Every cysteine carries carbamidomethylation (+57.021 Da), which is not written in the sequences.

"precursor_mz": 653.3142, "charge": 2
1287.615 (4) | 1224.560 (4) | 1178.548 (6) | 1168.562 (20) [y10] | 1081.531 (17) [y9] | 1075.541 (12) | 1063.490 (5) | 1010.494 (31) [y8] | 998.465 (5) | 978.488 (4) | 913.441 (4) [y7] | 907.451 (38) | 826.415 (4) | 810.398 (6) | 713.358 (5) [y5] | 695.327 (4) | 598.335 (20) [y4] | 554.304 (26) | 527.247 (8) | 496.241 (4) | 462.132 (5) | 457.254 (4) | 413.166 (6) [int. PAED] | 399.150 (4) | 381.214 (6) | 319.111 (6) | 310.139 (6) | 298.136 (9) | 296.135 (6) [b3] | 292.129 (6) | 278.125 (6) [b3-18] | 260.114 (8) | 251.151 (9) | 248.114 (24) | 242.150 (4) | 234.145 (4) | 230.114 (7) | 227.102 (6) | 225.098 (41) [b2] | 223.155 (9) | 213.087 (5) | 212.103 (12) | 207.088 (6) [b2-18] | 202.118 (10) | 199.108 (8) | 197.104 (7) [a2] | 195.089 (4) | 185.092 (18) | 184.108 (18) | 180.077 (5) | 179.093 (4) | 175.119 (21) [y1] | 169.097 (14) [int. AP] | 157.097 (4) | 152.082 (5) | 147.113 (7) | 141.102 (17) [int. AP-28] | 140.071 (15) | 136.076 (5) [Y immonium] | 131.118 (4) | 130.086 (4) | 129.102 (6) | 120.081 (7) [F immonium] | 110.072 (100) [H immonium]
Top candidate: HSAPAEDYFLR (confident)
Monoisotopic mass: 1304.6149 Da | Mass error: -0.8 ppm | Matched intensity: 47% | Backbone bonds with an ion: 7 of 10 | Order taken from the database: A5-E6, Y8-L10

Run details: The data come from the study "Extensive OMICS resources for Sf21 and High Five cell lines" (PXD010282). The study's record names Spodoptera frugiperda and Trichoplusia ni. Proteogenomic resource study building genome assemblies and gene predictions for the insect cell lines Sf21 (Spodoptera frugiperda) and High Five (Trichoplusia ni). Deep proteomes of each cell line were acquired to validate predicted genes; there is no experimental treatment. Recorded for this sample: strain: Sf21; material: cells; extract: tryptic peptides, high pH reversed-phase prefractionated; method: MaxQuant Andromeda peak list, HCD FTMS. Digestion enzyme: trypsin. Peaks come from MaxQuant's processed lists, in which most multiply charged fragments are given as 1+.